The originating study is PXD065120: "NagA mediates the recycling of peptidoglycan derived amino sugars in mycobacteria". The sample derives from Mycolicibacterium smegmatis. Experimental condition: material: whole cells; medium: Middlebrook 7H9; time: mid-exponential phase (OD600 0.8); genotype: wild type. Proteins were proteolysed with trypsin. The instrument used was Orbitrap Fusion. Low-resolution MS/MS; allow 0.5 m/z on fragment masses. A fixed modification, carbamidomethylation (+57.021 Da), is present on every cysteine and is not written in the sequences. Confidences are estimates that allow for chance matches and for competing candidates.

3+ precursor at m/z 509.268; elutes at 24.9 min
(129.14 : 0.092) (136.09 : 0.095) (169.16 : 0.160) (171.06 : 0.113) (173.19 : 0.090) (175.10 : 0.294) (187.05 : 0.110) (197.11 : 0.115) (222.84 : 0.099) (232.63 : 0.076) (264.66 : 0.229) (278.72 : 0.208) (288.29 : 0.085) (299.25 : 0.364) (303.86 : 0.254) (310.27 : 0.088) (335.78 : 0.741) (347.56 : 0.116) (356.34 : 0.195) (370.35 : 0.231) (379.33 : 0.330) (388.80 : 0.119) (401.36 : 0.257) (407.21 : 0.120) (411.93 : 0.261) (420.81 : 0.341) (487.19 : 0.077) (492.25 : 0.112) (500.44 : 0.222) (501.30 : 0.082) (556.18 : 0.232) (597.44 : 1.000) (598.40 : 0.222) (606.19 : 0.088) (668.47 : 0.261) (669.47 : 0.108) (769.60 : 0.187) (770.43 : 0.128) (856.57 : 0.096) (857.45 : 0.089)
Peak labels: 175.10 is y1+, 288.29 is y2+, 401.36 is y3+, 500.44 is y4+, 597.44 is y5+, 299.25 is y5++, 668.47 is y6+, 769.60 is y7+, 856.57 is y8+, 556.18 is b4+, 278.72 is b4++, 335.78 is b5++, 379.33 is b6++, 420.81 is b7-H2O++, 501.30 is y4+ isotope, 598.40 is y5+ isotope, 669.47 is y6+ isotope
Leading candidate: M(+15.99)RDHNSTAPVLIR [0.99]
Chemical formula: C63H108N22O20S
Theoretical neutral mass: 1524.7831 Da
Intensity explained: 62%
Backbone bonds with an ion: 9 of 12
Observed mass: 1524.782 Da
Residues whose order the peaks leave open: M1-H4